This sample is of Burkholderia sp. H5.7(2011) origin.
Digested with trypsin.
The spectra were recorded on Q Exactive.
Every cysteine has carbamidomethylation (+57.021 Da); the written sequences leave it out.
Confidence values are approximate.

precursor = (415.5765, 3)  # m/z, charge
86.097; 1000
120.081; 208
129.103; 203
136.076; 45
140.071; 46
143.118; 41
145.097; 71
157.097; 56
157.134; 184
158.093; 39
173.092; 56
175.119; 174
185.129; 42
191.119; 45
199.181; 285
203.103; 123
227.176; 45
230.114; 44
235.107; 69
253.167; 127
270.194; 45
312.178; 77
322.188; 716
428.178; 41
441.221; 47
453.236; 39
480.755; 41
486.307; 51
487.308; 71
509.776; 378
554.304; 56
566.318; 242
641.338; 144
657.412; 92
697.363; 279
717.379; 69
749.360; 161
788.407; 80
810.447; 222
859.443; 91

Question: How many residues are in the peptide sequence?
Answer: A total of 10 residues.

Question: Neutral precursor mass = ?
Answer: Computed: 1243.708 Da. Method: (m/z − 1.00728) × 3.

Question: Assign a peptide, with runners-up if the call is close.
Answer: IIIRPTNDFR (almost certain)

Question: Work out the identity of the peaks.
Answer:
175.12: y1
322.19: y2
749.36: y6
453.24: y7^2+
509.78: y8^2+
566.32: y9^2+
227.18: b2
158.09: y1-17
199.18: a2
270.19: int(IR)
428.18: int(PTND)
86.10: imm L/I
120.08: imm F

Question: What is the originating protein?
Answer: Glutamate synthase [NADPH] large chain (JAO13_33755, A0A8I1ATF8, Burkholderia cepacia), residues 1375 to 1384; number of other genes with the same peptide: 20.